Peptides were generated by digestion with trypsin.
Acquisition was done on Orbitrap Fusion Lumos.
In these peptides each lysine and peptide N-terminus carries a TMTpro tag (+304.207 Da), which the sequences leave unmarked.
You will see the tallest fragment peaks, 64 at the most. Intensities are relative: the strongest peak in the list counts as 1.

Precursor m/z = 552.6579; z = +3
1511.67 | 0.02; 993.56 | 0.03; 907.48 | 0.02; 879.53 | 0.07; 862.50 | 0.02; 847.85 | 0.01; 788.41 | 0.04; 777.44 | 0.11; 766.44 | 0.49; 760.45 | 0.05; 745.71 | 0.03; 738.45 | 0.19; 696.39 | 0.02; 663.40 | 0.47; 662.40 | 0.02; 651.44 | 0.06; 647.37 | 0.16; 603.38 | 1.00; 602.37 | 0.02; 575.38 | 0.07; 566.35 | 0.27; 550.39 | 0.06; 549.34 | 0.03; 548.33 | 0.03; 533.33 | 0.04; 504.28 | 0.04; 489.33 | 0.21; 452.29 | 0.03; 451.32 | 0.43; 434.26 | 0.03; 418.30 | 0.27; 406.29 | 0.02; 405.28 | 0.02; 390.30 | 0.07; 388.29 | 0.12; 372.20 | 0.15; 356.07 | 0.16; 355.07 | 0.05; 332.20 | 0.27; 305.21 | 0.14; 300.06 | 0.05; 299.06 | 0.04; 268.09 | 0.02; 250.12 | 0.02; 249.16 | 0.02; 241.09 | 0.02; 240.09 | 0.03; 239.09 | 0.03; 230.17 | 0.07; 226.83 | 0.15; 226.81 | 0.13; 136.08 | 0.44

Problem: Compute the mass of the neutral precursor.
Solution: Multiplying (m/z − 1.00728) by 3 gives a neutral mass of 1654.952 Da.

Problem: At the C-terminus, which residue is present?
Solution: That is lysine (K).

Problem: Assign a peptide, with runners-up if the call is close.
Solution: LANYLNPDK
Reliability: 0.99

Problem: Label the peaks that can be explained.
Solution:
mz,ion
603.38,b3
766.44,b4
663.40,y3
136.08,Imm-Y
451.32,y1
332.20,y3^2
566.35,y2
418.30,b1
489.33,b2
738.45,a4
305.21,whole tag
777.44,y4
879.53,b5
390.30,a1
575.38,a3
993.56,b6
548.33,y2-18
862.50,b5-17

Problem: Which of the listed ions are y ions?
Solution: y1, y2, y3 and y4.

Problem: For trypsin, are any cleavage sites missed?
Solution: Missed cleavages: none.

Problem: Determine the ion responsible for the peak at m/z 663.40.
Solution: Peak at m/z 663.40, assigned y3: the last 3 residues (PDK), charge 1+.